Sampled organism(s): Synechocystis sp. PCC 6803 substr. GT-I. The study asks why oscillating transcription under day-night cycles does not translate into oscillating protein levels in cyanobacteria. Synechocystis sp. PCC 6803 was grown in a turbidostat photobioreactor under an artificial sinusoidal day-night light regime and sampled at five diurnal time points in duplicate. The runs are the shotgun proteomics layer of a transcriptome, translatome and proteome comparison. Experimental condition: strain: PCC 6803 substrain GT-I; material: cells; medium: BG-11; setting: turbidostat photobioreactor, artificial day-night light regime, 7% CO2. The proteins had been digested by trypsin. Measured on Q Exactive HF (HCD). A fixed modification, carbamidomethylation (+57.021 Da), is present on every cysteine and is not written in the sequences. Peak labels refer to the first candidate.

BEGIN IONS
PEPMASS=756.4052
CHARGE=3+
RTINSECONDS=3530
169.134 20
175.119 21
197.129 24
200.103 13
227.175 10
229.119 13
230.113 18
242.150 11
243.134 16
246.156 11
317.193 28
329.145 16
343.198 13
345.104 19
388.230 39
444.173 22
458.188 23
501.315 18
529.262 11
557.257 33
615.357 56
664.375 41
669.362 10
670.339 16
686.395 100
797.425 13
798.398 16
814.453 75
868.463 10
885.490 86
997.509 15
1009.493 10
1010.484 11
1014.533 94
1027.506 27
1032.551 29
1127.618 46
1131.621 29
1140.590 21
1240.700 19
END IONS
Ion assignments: 175.119 = y1, 200.103 = internal-AQ, 227.175 = internal-LL, 229.119 = b2, 230.113 = internal-QT, 242.150 = internal-LQ, 243.134 = internal-LE, 246.156 = y2, 317.193 = y3, 329.145 = internal-NDV, 343.198 = internal-LQT, 345.104 = internal-DND, 388.230 = y4, 444.173 = internal-DNDV, 458.188 = b4, 501.315 = y5, 529.262 = a5, 557.257 = b5, 615.357 = y6, 669.362 = y7-NH3, 670.339 = b6, 686.395 = y7, 797.425 = y8-NH3, 798.398 = b7, 814.453 = y8, 868.463 = y9-NH3, 885.490 = y9, 997.509 = y10-NH3, 1009.493 = b9-H2O, 1010.484 = b9-NH3, 1014.533 = y10, 1027.506 = b9, 1127.618 = y11, 1140.590 = b10, 1240.700 = y12
Match: IDNDVLQTQLLEAQANLAAAR - 0.99
Modified residues: none
Explained intensity: 87%
Backbone bonds with an ion: 17 of 20
Protein: Sll1053 protein (sll1053, P72647)
Observed mass: 2266.194 Da
Residues whose order the peaks leave open: I1-D2, N3-D4, T8-Q9